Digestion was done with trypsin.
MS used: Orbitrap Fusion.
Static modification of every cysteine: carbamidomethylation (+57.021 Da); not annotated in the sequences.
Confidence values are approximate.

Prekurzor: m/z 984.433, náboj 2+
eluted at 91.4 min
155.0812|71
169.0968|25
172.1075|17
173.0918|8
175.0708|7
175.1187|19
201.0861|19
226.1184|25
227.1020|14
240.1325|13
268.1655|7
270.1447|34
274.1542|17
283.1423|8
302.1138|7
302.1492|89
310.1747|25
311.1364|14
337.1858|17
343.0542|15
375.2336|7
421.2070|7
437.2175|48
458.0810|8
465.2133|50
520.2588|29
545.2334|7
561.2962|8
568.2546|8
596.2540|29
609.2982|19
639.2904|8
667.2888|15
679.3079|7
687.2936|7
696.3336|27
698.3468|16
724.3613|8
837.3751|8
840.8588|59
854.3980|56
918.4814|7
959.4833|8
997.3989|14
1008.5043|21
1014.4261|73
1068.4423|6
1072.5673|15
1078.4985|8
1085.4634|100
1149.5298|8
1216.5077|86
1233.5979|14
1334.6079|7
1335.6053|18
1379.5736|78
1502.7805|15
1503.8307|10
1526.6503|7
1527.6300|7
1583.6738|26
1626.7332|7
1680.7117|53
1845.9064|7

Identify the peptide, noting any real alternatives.
SSLPGFYMACGTSGNQYK (confidence 99%)

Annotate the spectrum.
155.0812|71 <internal-PG>
169.0968|25 <n/a>
172.1075|17 <n/a>
173.0918|8 <n/a>
175.0708|7 <b(2)>
175.1187|19 <n/a>
201.0861|19 <n/a>
226.1184|25 <n/a>
227.1020|14 <n/a>
240.1325|13 <n/a>
268.1655|7 <internal-LPG>
270.1447|34 <b(3)-H2O>
274.1542|17 <n/a>
283.1423|8 <internal-FY-CO>
302.1138|7 <n/a>
302.1492|89 <internal-PGF>
310.1747|25 <y(2)>
311.1364|14 <internal-FY>
337.1858|17 <n/a>
343.0542|15 <n/a>
375.2336|7 <n/a>
421.2070|7 <y(3)-NH3>
437.2175|48 <n/a>
458.0810|8 <n/a>
465.2133|50 <internal-PGFY>
520.2588|29 <n/a>
545.2334|7 <n/a>
561.2962|8 <n/a>
568.2546|8 <n/a>
596.2540|29 <internal-PGFYM>
609.2982|19 <y(5)>
639.2904|8 <n/a>
667.2888|15 <internal-PGFYMA>
679.3079|7 <y(6)-NH3>
687.2936|7 <n/a>
696.3336|27 <y(6)>
698.3468|16 <n/a>
724.3613|8 <n/a>
837.3751|8 <y(8)-NH3>
840.8588|59 <y(15)++>
854.3980|56 <y(8)>
918.4814|7 <n/a>
959.4833|8 <n/a>
997.3989|14 <y(9)-NH3>
1008.5043|21 <n/a>
1014.4261|73 <y(9)>
1068.4423|6 <y(10)-NH3>
1072.5673|15 <n/a>
1078.4985|8 <n/a>
1085.4634|100 <y(10)>
1149.5298|8 <n/a>
1216.5077|86 <y(11)>
1233.5979|14 <n/a>
1334.6079|7 <n/a>
1335.6053|18 <n/a>
1379.5736|78 <y(12)>
1502.7805|15 <n/a>
1503.8307|10 <n/a>
1526.6503|7 <y(13)>
1527.6300|7 <n/a>
1583.6738|26 <y(14)>
1626.7332|7 <n/a>
1680.7117|53 <y(15)>
1845.9064|7 <n/a>

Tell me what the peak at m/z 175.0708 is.
m/z 175.0708 represents b(2), namely the first 2 residues (SS), charge 1+.

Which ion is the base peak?
mz=1085.4634; ion=y(10); description=the last 10 residues (ACGTSGNQYK), charge 1+